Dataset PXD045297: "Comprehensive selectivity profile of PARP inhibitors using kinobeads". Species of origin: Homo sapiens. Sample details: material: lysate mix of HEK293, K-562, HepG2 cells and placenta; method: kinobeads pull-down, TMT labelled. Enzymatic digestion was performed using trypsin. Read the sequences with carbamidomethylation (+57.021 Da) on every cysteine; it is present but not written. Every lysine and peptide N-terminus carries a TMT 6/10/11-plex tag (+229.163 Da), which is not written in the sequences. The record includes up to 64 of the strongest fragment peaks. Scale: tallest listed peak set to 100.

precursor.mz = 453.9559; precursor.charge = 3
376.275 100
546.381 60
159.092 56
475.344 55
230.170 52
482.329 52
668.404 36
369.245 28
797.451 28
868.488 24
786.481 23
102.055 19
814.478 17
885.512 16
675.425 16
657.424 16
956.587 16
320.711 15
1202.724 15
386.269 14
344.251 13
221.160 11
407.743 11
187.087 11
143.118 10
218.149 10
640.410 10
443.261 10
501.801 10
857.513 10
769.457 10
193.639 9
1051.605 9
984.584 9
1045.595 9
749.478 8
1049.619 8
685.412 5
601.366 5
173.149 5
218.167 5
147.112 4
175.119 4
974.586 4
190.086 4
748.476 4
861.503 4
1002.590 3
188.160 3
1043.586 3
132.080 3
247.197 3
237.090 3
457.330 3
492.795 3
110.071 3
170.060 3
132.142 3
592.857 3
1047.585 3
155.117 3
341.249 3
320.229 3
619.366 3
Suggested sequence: RLWEAVK
Certainty: 0.99
Calculated mass: 1358.8440 Da; Matched intensity: 70%; Cleavages seen: 6 of 6; Taxon: Homo sapiens
Explained peaks: 376.275 is y1, 546.381 is y3, 159.092 is immonium W, 475.344 is y2, 230.170 is cleaved tag, 482.329 is b2-NH3, 668.404 is b3-NH3, 797.451 is b4-NH3, 868.488 is b5-NH3, 786.481 is a4, 102.055 is immonium E, 814.478 is b4, 885.512 is b5, 675.425 is y4, 956.587 is a6, 386.269 is b1, 407.743 is b4^2+, 443.261 is b5^2+, 857.513 is a5, 193.639 is b1^2+, 984.584 is b6, 974.586 is y6, 861.503 is y5, 457.330 is y2-H2O, 492.795 is b6^2+